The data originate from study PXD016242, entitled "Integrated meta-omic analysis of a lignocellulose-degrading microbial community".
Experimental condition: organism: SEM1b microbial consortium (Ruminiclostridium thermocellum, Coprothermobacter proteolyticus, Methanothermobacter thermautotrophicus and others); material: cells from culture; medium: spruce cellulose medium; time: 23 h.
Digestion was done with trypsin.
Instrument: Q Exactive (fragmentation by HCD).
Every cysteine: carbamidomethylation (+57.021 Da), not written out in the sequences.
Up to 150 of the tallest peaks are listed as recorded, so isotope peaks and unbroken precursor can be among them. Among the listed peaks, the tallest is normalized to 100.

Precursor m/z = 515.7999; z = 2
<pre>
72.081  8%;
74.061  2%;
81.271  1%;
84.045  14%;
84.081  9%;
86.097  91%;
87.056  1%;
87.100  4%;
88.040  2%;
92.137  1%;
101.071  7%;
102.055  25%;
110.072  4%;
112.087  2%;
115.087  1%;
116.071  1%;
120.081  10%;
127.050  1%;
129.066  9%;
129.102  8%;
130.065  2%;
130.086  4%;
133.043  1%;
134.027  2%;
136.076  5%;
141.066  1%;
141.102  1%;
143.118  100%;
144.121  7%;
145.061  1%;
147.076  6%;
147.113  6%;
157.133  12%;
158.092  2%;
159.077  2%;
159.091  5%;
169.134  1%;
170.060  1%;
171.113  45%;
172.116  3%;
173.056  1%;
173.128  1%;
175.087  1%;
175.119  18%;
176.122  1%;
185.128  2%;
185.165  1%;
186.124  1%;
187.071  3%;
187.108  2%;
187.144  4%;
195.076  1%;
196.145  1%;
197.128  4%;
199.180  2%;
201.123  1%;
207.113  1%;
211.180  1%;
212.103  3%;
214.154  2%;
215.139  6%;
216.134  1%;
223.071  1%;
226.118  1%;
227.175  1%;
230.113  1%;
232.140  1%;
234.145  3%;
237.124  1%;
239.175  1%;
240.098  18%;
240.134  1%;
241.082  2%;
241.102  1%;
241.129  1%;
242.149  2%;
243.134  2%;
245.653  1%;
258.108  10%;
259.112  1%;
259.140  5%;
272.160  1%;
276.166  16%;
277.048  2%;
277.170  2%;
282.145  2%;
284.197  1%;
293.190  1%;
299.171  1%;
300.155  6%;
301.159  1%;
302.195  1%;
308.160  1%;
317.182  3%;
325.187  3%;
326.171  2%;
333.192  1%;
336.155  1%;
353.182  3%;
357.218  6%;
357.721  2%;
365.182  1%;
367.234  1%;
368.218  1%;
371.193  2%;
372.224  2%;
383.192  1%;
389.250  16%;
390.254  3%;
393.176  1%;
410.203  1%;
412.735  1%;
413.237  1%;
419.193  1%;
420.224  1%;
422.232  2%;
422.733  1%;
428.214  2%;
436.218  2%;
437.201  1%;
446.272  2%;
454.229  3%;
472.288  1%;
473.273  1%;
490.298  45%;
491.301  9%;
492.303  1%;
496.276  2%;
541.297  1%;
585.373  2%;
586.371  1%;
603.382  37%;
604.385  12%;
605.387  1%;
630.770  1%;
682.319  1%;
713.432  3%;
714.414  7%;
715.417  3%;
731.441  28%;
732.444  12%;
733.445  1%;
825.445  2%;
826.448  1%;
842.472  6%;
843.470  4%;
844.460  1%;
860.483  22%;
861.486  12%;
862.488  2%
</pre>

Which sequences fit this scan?
GLEQLTLTR (near certain)

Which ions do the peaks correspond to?
74.061  Imm-T
84.045  Imm-E-H2O
86.097  Imm-L/I
87.100  Imm-L/I isotope
101.071  Imm-Q
102.055  Imm-E
112.087  Imm-R-NH3
143.118  a2
144.121  a2 isotope
158.092  y1-NH3
171.113  b2
172.116  b2 isotope
175.119  y1
176.122  y1 isotope
187.144  internal LT-CO
197.128  internal LT-H2O
214.154  internal QL-CO
215.139  internal LT
230.113  internal EQ-CO
240.098  internal EQ-H2O
241.102  internal EQ-H2O isotope
242.149  internal QL
243.134  internal LE
245.653  y4++
258.108  internal EQ
259.112  internal EQ isotope
259.140  y2-NH3
272.160  a3
276.166  y2
277.170  y2 isotope
282.145  b3-H2O
293.190  y5-H2O++
300.155  b3
301.159  b3 isotope
302.195  y5++
353.182  internal LEQ-H2O
357.218  y6-H2O++
357.721  y6-H2O++ isotope
371.193  internal LEQ
372.224  y3-NH3
389.250  y3
390.254  y3 isotope
410.203  b4-H2O
422.232  y7-NH3++
422.733  y7-NH3++ isotope
428.214  b4
472.288  y4-H2O
473.273  y4-NH3
490.298  y4
491.301  y4 isotope
492.303  y4 2nd isotope
541.297  b5
585.373  y5-H2O
603.382  y5
604.385  y5 isotope
605.387  y5 2nd isotope
713.432  y6-H2O
714.414  y6-NH3
715.417  y6-NH3 isotope
731.441  y6
732.444  y6 isotope
733.445  y6 2nd isotope
842.472  y7-H2O
843.470  y7-H2O isotope
860.483  y7
861.486  y7 isotope
862.488  y7 2nd isotope